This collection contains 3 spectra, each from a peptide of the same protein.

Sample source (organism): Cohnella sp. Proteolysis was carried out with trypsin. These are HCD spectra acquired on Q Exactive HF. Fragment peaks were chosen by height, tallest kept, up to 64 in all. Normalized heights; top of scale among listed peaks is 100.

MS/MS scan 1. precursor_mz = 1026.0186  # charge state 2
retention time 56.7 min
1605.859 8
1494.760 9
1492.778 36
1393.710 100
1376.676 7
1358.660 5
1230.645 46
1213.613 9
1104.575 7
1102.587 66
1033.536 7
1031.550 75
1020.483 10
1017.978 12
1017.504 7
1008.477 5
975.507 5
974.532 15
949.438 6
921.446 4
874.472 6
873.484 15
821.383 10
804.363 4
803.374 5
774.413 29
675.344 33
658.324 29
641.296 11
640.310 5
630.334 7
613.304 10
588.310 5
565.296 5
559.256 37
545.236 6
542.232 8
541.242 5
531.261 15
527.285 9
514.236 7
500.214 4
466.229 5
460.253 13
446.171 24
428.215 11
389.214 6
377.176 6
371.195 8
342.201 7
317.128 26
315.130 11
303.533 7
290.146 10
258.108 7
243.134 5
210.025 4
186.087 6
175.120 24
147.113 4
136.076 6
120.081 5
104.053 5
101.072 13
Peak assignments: 175.120 = y1 +R, 290.146 = y2 +D, 389.214 = y3 +V, 460.253 = y4 +A, 588.310 = y5 +Q, 675.344 = y6 +S, 774.413 = y7 +V, 873.484 = y8 +V, 974.532 = y9 +T, 1031.550 = y10 +G, 1102.587 = y11 +A, 1230.645 = y12 +Q, 1393.710 = y13 +Y, 1492.778 = y14 +V, 1605.859 = y15 +L, 317.128 = b3 +MGQ, 446.171 = b4 +E, 559.256 = b5 +L, 658.324 = b6 +V, 821.383 = b7 +Y, 949.438 = b8 +Q, 1020.483 = b9 +A, 1213.613 = y12-NH3, 541.242 = b5-H2O, 542.232 = b5-NH3, 640.310 = b6-H2O, 641.296 = b6-NH3, 803.374 = b7-H2O, 804.363 = b7-NH3, 531.261 = a5, 921.446 = a8, 1017.504 = parent-NH3(2+), 186.087 = internal GQ, 243.134 = internal EL, 258.108 = internal QE, 315.130 = internal GQE, 342.201 = internal ELV, 371.195 = internal QEL, 428.215 = internal GQEL, 101.072 = immonium Q, 104.053 = immonium M, 136.076 = immonium Y
What it could be:
#1 MGQELVYQAGTVVSQAVDR	99%

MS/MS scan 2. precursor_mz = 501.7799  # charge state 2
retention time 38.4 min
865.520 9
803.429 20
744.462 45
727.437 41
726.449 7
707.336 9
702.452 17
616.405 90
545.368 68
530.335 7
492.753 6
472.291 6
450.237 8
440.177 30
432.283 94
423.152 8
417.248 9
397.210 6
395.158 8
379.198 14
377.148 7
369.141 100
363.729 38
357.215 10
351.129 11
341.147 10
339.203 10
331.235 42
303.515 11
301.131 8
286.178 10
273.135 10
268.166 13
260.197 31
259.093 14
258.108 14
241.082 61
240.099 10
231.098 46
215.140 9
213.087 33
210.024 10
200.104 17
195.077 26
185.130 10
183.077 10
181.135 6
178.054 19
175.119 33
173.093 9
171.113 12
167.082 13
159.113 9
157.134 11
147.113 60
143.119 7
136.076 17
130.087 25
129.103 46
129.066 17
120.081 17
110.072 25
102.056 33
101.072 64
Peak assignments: 147.113 = y1 +K, 260.197 = y2 +L, 331.235 = y3 +A, 432.283 = y4 +T, 545.368 = y5 +L, 616.405 = y6 +A, 744.462 = y7 +Q, 259.093 = b2 +EE, 129.103 = y1-H2O, 130.087 = y1-NH3, 726.449 = y7-H2O, 727.437 = y7-NH3, 363.729 = y7-H2O(2+), 241.082 = b2-H2O, 369.141 = b3-H2O, 440.177 = b4-H2O, 102.056 = a1, 231.098 = a2, 157.134 = internal AL-CO, 173.093 = internal TA, 185.130 = internal AL, 200.104 = internal QA, 215.140 = internal LT, 240.099 = internal EQ-H2O, 258.108 = internal EQ, 268.166 = internal ALT-H2O, 286.178 = internal ALT, 357.215 = internal ALTA, 101.072 = immonium Q
What it could be:
#1 EEQALTALK	99%

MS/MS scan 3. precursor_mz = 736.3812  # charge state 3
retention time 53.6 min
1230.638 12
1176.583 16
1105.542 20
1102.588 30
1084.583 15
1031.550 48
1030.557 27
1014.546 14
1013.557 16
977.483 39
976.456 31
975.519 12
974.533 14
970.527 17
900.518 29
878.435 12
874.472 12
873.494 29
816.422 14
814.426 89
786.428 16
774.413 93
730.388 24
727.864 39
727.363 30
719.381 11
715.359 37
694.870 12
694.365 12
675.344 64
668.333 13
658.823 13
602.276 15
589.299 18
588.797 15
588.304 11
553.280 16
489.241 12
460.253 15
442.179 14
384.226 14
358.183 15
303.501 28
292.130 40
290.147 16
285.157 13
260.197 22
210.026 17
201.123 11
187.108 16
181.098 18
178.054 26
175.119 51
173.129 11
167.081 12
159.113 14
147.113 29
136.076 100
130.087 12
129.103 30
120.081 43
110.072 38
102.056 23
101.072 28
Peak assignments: 175.119 = y1 +R, 290.147 = y2 +D, 460.253 = y4 +AV, 588.304 = y5 +Q, 675.344 = y6 +S, 774.413 = y7 +V, 873.494 = y8 +V, 974.533 = y9 +T, 1031.550 = y10 +G, 1102.588 = y11 +A, 1230.638 = y12 +Q, 602.276 = b5, 715.359 = b6 +L, 358.183 = b6(2+), 814.426 = b7 +V, 977.483 = b8 +Y, 489.241 = b8(2+), 1105.542 = b9 +Q, 553.280 = b9(2+), 1176.583 = b10 +A, 588.797 = b10(2+), 1084.583 = y11-H2O, 658.823 = b12-H2O(2+), 786.428 = a7, 730.388 = parent-H2O(3+), 159.113 = internal VS-CO, 173.129 = internal TV-CO, 187.108 = internal VS, 201.123 = internal TV, 292.130 = internal YQ, 101.072 = immonium Q, 102.056 = immonium E, 136.076 = immonium Y, 589.299 = b10(2+) 13C
What it could be:
#1 RMGQELVYQAGTVVSQAVDR	99%

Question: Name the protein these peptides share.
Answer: PspA/IM30 family protein (KB449_21310, A0ABT6TKY6, Cohnella hashimotonis).

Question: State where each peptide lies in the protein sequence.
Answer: EEQALTALK (72-80), RMGQELVYQAGTVVSQAVDR (189-208), MGQELVYQAGTVVSQAVDR (190-208).

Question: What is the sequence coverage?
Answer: The sequence coverage is 29 of 221 residues, equal to 13%.